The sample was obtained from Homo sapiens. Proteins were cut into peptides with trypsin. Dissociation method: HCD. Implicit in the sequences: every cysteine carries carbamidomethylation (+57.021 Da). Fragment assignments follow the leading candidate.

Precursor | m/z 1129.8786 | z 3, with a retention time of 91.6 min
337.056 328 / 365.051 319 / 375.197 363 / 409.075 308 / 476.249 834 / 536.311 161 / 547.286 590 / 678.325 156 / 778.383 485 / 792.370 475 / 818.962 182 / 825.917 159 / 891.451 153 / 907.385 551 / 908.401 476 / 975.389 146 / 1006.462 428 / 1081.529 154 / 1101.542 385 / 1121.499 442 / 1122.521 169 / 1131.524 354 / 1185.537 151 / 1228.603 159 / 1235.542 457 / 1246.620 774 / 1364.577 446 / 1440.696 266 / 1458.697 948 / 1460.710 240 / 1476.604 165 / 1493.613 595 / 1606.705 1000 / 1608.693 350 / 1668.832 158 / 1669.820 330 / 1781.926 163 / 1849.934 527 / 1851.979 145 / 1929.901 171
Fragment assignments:
375.197	y3
476.249	y4
536.311	int(PDPLI)
547.286	y5
678.325	y6
778.383	b15++
792.370	y7
825.917	b16-H2O++
891.451	b17++
907.385	y8
1006.462	y9
1121.499	y10
1228.603	b12-H2O
1235.542	y11
1246.620	b12
1364.577	y12
1440.696	b14-H2O
1458.697	b14
1476.604	y13-NH3
1493.613	y13
1606.705	y14
1668.832	b16
1781.926	b17
1929.901	y17
Hits:
1) LLSAVSSTKDDEPDPLILEENDVDNMATNNK: 99%
Modifications: none; Monoisotopic mass: 3386.6035 Da; Matched intensity: 69%; Protein match: DNA topoisomerase 2-binding protein 1 (TOPBP1, Q92547); Neutral mass: 3386.614 Da; Residues whose order the peaks leave open: L1-E12, P13-D14, N29-K31